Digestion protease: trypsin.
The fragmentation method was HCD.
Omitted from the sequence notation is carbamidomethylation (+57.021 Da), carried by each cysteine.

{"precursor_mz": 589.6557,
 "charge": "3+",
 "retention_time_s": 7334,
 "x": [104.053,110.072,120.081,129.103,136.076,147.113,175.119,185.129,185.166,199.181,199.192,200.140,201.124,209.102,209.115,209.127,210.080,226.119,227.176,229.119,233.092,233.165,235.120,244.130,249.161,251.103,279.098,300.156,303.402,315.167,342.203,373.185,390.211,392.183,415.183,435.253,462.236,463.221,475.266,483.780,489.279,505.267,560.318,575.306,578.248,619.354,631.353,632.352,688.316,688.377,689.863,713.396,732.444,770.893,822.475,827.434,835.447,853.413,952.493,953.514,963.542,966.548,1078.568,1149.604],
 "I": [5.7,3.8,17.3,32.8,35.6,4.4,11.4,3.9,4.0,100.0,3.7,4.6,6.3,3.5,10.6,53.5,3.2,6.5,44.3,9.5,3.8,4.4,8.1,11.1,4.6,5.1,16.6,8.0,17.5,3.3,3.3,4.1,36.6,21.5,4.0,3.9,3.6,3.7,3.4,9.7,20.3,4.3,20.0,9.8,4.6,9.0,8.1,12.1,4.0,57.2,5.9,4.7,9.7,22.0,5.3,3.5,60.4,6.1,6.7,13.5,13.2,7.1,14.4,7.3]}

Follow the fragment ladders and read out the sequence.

Precursor m/z 589.6557 at 3+ works out to 1765.945 Da neutral mass.

y series | from C-terminus | start H2O + H+ (19.018):
y1 175.119: +156.101 = R
y(n) 390.211: +215.092 = a gap, perhaps N + T, or Q + S
y(n) 489.279: +99.068 = V
y(n) 560.318: +71.039 = A
y(n) 631.353: +71.035 = A
y(n) 688.377: +57.024 = G
y(n) 835.447: +147.070 = F
y(n) 963.542: +128.095 = K
y(n) 1078.568: +115.026 = D
y(n) 1149.604: +71.036 = A
Between the last y ion and the whole peptide (MH+): 617.35 = a gap that this step does not resolve

The b ions, taken from the N-terminus, build up from a proton (1.007):
b2 227.176: +226.169 = perhaps L/I + L/I
b4 505.267: +278.091 = a gap, perhaps D + Y, or F + M, or M + M(+15.99)

Between the cleavages of b 505.267 and y 1149.604, by the precursor mass: 113.09 = L/I

Putting the steps together: (226.169 Da)(278.091 Da)LADKFGAAV(215.092 Da)R. This is not a full sequence. Each L may be isoleucine.

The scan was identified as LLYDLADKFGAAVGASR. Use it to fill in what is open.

The gap of 226.169 is LL, calculated 226.168.
The gap of 278.091 is YD, calculated 278.090.
The gap of 215.092 is GAS, calculated 215.091.
Calculated mass 1765.936 Da; observed 1765.945 Da.

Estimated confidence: very high
Ions assigned: y1 175.119, y4 390.211, y5 489.279, y6 560.318, y7 631.353, y8 688.377, y9 835.447, y10 963.542, y11 1078.568, y12 1149.604, y12^2 575.306, y15^2 770.893, y16^2 827.434, b2 227.176, b4 505.267, y4-NH3 373.185, a2 199.181, int LA 185.129, int DL-CO 201.124, int DL 229.119, int DK 244.130, int YD-CO 251.103, int YD 279.098, int DLA 300.156, int ADK 315.167, int LYD 392.183, int DLAD 415.183, int ADKF 462.236, int YDLA 463.221, imm F 120.081, imm Y 136.076